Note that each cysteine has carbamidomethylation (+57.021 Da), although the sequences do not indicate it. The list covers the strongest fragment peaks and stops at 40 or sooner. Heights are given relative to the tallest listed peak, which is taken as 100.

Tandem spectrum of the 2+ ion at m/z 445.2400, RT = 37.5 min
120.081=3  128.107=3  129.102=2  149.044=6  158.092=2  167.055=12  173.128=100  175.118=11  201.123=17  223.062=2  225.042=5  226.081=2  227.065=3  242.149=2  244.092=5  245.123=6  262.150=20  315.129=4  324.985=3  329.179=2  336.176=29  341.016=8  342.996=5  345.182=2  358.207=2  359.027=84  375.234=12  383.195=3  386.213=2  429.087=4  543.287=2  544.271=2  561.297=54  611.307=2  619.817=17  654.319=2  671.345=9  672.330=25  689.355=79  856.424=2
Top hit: SLQDALSR
Assignment confidence: confident
Mods: none
Elemental formula: C36H64N12O14
Precursor mass error: -1.2 ppm
Bond coverage: 5 of 7
Order not fixed by the main ion series: S1-L2, D4-A5
Matched peaks: y1 175.12, y2 262.15, y3 375.23, y5 561.30, y6 689.36, y6²⁺ 345.18, b2 201.12, b3 329.18, y1-NH3 158.09, y2-NH3 245.12, y3-NH3 358.21, y5-H2O 543.29, y5-NH3 544.27, y6-H2O 671.35, y6-NH3 672.33, y6-H2O²⁺ 336.18, b6-NH3 611.31, a2 173.13, int. LQ 242.15, int. QD 244.09, int. QDA 315.13

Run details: Species of origin: Homo sapiens. Precursors were fragmented using HCD.